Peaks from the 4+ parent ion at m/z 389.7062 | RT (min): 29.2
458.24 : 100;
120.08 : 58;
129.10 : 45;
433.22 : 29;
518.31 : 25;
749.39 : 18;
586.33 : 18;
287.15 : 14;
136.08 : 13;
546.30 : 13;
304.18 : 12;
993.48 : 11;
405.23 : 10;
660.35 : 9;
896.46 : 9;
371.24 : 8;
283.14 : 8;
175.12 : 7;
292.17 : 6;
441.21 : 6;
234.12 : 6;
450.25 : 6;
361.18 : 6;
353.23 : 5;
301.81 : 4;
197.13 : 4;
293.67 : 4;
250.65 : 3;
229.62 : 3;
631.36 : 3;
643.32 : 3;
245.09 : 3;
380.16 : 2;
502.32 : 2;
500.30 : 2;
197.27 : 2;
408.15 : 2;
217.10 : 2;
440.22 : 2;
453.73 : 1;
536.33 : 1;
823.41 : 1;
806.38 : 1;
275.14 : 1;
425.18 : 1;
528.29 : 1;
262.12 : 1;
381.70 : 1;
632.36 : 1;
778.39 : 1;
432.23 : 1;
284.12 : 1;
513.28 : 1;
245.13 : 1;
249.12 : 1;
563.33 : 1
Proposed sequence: FREINFYKPGER
Estimated probability: 0.99
Error: +0.9 ppm; Protein: xanthine dehydrogenase (SMACR_04084, A0A8S8ZLZ7); Residues: 967-978
Interpreted peaks: y4 (458.24); imm. F (120.08); b3 (433.22); a4 (518.31); y6 (749.39); y5 (586.33); b2-NH3 (287.15); imm. Y (136.08); b4 (546.30); b2 (304.18); y8-NH3 (993.48); a3 (405.23); b5 (660.35); y7 (896.46); y1 (175.12); int(YK) (292.17); y4-NH3 (441.21); int(NF-CO) (234.12); y3 (361.18); y5++ (293.67); y4++ (229.62); b5-NH3 (643.32); y4-H2O (440.22); int(NFY) (425.18); b4-H2O (528.29); int(NF) (262.12); a5 (632.36); int(PGE) (284.12)

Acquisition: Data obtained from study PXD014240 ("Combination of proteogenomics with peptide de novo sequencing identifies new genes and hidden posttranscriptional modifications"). organism=Sordaria macrospora. Sample details: strain: R19027 (wild type); genotype: wild type; genome: PRJNA391581; material: mycelium; time: 7 days; medium: BMM liquid medium; method: trypsin digestion, pH 8. Proteolysis: trypsin.